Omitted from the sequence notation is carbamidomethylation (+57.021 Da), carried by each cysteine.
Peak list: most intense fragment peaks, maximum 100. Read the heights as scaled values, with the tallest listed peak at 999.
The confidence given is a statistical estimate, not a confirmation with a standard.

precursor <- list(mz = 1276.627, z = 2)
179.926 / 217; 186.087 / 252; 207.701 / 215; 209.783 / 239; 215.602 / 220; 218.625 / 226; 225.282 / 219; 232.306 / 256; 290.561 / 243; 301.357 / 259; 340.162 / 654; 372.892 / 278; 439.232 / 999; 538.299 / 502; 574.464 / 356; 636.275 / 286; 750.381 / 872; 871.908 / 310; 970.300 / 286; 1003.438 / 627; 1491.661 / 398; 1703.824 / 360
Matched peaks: 340.162: internal PGAN, 439.232: internal PGANV, 538.299: internal PGANVV, 750.381: b8, 1003.438: y9, 1491.661: y15, 1703.824: y17
Match: (pyro)-QSIPGANVVVLGSTSGVSTDFDGSFK [60%]; something unlisted [40%]

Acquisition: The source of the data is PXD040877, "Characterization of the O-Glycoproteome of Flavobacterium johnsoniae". The sample was taken from Flavobacterium johnsoniae UW101. The sample: strain: UW101; extract: SDS-PAGE gel bands, trypsin digest. Proteolysis: trypsin. Instrument used: Orbitrap Fusion Lumos.